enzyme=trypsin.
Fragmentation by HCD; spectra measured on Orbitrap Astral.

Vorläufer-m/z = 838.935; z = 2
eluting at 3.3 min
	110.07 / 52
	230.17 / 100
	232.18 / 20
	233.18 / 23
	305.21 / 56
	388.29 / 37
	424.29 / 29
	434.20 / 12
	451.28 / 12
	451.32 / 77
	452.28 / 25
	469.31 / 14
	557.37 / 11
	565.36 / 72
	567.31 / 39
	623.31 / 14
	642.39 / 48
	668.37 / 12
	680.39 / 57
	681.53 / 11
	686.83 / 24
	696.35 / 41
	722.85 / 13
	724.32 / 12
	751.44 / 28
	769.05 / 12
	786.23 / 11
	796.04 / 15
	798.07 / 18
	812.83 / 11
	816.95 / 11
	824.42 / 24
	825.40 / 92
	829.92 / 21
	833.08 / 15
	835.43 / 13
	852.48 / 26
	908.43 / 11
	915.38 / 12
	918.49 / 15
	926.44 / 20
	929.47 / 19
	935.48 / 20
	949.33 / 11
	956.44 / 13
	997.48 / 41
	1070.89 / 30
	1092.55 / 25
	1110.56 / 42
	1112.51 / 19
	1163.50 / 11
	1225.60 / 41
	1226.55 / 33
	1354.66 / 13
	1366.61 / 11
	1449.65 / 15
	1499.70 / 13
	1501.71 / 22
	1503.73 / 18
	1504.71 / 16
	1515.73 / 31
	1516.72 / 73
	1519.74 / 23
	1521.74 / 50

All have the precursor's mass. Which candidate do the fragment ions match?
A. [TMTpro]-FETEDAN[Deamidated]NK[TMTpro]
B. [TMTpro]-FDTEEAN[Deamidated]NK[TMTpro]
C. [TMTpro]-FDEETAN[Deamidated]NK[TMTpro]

C, i.e. [TMTpro]-FDEETAN[Deamidated]NK[TMTpro].

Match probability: 99%
Identified fragments: 305.21 (tag ion) | 424.29 (a1) | 451.32 (y1) | 452.28 (b1) | 565.36 (y2) | 567.31 (b2) | 668.37 (a3) | 680.39 (y3) | 696.35 (b3) | 751.44 (y4) | 825.40 (b4) | 829.92 (prec-H2O++) | 835.43 (y5-NH3) | 852.48 (y5) | 908.43 (b5-H2O) | 926.44 (b5) | 997.48 (b6) | 1092.55 (y7-H2O) | 1110.56 (y7) | 1112.51 (b7) | 1225.60 (y8) | 1226.55 (b8)